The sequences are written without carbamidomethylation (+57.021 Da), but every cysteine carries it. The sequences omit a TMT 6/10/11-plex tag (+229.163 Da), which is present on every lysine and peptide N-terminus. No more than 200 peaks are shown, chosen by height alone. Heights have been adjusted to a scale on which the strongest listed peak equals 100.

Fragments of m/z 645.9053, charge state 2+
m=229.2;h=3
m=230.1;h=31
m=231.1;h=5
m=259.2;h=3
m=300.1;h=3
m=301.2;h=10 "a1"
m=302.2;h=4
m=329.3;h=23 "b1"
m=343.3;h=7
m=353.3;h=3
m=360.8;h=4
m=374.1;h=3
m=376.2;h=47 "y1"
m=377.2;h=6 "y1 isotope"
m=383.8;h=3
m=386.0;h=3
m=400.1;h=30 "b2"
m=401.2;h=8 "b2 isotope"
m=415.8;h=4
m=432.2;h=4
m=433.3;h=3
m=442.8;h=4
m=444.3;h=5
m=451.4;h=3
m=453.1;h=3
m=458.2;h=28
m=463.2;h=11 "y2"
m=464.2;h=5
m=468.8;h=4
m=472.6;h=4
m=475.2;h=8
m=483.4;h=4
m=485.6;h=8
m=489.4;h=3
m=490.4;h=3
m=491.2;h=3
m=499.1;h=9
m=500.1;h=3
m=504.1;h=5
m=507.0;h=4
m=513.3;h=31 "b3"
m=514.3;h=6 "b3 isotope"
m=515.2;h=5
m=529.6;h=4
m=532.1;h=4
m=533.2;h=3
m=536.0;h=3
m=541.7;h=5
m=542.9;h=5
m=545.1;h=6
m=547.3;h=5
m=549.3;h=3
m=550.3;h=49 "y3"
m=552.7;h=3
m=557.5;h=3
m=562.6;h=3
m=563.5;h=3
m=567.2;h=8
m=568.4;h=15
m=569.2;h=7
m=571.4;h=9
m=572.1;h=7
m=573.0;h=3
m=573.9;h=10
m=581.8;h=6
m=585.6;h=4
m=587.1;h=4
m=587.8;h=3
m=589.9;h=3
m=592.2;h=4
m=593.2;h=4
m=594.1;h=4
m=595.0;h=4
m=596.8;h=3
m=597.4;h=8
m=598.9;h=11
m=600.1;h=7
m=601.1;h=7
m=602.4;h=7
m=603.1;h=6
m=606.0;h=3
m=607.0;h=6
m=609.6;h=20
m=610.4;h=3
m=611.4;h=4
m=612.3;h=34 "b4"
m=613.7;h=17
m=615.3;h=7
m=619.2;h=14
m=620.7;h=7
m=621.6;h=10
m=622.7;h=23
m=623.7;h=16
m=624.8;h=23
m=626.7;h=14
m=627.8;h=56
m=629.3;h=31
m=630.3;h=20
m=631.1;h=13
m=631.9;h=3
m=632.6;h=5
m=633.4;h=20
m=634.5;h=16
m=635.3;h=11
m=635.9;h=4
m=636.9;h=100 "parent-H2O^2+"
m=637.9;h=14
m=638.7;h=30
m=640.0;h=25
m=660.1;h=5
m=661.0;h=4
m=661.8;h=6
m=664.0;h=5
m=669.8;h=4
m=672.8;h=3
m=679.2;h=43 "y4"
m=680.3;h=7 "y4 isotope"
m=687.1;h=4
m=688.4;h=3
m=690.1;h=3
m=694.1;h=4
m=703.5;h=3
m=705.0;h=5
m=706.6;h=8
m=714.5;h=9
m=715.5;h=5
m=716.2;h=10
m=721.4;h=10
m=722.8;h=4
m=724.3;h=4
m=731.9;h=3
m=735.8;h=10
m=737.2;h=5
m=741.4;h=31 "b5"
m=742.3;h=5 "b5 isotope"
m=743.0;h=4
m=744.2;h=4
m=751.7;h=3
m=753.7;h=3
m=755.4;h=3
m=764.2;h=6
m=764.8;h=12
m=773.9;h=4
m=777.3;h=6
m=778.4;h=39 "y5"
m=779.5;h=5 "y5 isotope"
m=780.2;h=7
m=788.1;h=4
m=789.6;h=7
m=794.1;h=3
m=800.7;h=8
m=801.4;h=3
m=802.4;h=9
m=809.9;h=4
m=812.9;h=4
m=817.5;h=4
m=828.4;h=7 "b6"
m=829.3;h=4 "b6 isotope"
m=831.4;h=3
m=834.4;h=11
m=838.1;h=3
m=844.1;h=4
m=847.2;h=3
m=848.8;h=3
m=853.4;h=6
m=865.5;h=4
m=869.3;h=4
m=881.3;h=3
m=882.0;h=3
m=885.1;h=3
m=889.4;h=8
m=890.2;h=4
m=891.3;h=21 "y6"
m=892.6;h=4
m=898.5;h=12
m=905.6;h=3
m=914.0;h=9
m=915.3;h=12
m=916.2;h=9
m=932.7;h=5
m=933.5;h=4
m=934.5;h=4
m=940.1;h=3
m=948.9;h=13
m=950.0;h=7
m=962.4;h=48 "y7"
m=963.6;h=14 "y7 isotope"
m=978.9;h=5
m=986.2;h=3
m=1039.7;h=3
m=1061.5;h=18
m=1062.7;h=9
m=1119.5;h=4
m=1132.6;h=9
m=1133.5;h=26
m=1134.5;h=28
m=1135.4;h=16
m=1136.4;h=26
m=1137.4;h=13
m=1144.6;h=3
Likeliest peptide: VALVESSK - 99%
Elemental formula: C52[13C]8H105N11[15N]2O17
Calculated mass: 1289.7960 Da
Error: -0.0 ppm
Explained intensity: 30%
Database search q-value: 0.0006
Protein match: Contactin-6 (Cntn6, Q9JMB8)
Location: 753-760
Precursor neutral mass: 1289.796 Da
Order not shown by the fragments: none

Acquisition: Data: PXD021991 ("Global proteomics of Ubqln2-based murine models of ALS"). Species listed for the study: Homo sapiens and Mus musculus. Sample conditions: material: hippocampus; tmt channels: Ubqln2 knockout and wild type littermates mixed; method: TMT10-plex SPS-MS3, Orbitrap Fusion; fraction: 11. Protein digestion was performed with trypsin. Fragmentation used: CID. The fragment scans are low resolution (about ±0.5 m/z).